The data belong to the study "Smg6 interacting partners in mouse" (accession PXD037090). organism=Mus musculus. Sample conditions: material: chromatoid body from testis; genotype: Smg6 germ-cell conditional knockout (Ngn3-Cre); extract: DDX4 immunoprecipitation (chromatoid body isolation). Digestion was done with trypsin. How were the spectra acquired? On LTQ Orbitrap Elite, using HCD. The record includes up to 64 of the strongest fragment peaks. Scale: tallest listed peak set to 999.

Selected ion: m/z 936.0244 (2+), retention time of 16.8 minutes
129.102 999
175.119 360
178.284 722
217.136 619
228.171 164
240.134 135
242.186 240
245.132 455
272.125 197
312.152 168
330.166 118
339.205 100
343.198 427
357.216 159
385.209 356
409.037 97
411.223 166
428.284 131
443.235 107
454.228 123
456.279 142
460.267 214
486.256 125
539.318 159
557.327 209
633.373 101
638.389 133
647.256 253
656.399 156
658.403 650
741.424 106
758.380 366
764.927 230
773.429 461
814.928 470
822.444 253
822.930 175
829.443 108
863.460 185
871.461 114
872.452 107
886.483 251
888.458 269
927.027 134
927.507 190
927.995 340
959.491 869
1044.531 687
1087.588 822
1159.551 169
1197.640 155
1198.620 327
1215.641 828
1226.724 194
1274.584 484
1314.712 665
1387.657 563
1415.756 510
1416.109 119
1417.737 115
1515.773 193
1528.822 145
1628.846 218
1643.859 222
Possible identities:
1) VKDLTVQKADDVVWVR [high]
Mods: none | Formula: C84H139N23O25 | Intensity explained: 50% | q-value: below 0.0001 | Protein: Aspartate--tRNA ligase, cytoplasmic (Dars1, Q922B2) | Organism: Mus musculus | Observed mass: 1870.034 Da
Ion assignments: 175.119 = y1, 460.267 = y3, 658.403 = y5, 773.429 = y6, 888.458 = y7, 959.491 = y8, 1087.588 = y9, 1215.641 = y10, 1314.712 = y11, 1415.756 = y12, 1528.822 = y13, 764.927 = y13++, 1643.859 = y14, 822.444 = y14++, 886.483 = y15++, 228.171 = b2, 343.198 = b3, 456.279 = b4, 557.327 = b5, 656.399 = b6, 443.235 = y3-NH3, 1197.640 = y10-H2O, 1198.620 = y10-NH3, 539.318 = b5-H2O, 638.389 = b6-H2O, 428.284 = a4, 927.027 = p-H2O++, 927.507 = p-NH3++, 312.152 = DLT-H2O internal, 330.166 = DLT internal
Likely interfering peptide: MILKIDDIRKPGESEE [z=2] - 245.132 = b2, 829.443 = b7, 1044.531 = y9, 1159.551 = y10, 1226.724 = b10, 1274.584 = y11, 1628.846 = y14